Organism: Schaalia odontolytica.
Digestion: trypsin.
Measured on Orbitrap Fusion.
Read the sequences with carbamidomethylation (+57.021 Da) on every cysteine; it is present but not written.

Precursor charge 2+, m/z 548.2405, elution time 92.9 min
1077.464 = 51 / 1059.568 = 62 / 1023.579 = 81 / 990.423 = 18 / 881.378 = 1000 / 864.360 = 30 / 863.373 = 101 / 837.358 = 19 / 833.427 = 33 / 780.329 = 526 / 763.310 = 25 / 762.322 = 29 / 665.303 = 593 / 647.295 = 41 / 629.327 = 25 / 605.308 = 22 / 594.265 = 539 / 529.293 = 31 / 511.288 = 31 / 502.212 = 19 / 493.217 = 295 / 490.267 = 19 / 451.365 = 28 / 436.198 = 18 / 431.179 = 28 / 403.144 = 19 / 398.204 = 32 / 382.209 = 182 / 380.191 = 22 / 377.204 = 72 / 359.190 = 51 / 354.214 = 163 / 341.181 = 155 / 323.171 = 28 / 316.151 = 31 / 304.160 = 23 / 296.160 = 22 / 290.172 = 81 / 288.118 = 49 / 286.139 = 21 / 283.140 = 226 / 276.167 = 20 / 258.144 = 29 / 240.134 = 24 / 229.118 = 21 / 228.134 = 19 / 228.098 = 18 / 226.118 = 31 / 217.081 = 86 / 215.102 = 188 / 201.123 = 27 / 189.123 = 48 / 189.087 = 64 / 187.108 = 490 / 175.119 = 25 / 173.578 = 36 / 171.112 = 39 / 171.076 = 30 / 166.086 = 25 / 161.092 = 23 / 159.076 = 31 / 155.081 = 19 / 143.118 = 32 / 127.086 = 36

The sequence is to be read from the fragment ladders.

Precursor: m/z 548.2405; charge: 2+; neutral mass: 1094.466 Da.

y series read C-terminus first; origin at water plus a proton (19.018):
y1 175.119: +156.101 = R
y2 276.167: +101.048 = T
y3 436.198: +160.031 = C(+57.02)
y4 493.217: +57.019 = G
y5 594.265: +101.048 = T
y6 665.303: +71.038 = A
y7 780.329: +115.026 = D
y8 881.378: +101.049 = T
From the final y ion to the whole peptide (MH+): 214.10 = a gap that may be D + V (this step gives no order)

b-ion series, N-terminus onward, starting at 1.007 (a proton):
b2 215.102: +214.095 = a gap that may be D + V (this step gives no order)
b3 316.151: +101.049 = T
b4 431.179: +115.028 = D
b5 502.212: +71.033 = A

Together the steps give [214.095]TDATGCTR, with each open stretch written as its mass.

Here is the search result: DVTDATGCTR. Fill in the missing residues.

214.095 Da is DV, whose residues add up to 214.095.
Peptide mass: 1094.466 Da (calculated).

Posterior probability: 0.99
Identified fragments: 881.378 is y8; 665.303 is y6; 594.265 is y5; 780.329 is y7; 187.108 is a2; 493.217 is y4; 215.102 is b2; 863.373 is y8-H2O; 217.081 is int TD; 189.087 is int TD-CO; 288.118 is int TDA; 647.295 is y6-H2O; 316.151 is b3; 159.076 is int TG; 762.322 is y7-H2O; 431.179 is b4; 201.123 is int VT; 763.310 is y7-NH3; 175.119 is y1; 276.167 is y2; 502.212 is b5; 436.198 is y3